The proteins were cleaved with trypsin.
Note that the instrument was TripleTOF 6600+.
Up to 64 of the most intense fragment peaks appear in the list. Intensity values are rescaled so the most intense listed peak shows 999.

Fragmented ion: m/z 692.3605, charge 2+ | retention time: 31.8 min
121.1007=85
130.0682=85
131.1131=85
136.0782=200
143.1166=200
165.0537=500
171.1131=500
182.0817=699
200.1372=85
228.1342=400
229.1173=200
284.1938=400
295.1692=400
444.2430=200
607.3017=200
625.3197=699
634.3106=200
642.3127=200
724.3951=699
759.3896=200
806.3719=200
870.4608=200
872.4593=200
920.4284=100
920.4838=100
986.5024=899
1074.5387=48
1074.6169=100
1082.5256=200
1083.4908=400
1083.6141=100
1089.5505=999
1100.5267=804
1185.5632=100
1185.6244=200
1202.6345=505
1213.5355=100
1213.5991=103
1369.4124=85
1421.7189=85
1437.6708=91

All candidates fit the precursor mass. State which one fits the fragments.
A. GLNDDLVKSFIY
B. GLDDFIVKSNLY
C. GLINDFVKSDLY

Option C, GLINDFVKSDLY. How many b and y ions does each candidate match? 7 for A, 7 for B and 13 for C.

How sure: 0.99
Peak assignments: 136.0782 (Imm-Y), 143.1166 (a2), 171.1131 (b2), 182.0817 (y1), 228.1342 (int. IN), 229.1173 (int. DL), 284.1938 (b3), 295.1692 (y2), 444.2430 (int. KSDL), 607.3017 (y10^2+), 625.3197 (y5), 642.3127 (b6-18), 724.3951 (y6), 759.3896 (b7), 870.4608 (b8-17), 986.5024 (y8), 1082.5256 (y9-18), 1083.4908 (y9-17), 1089.5505 (b10), 1100.5267 (y9), 1185.6244 (b11-17), 1202.6345 (b11), 1213.5991 (y10)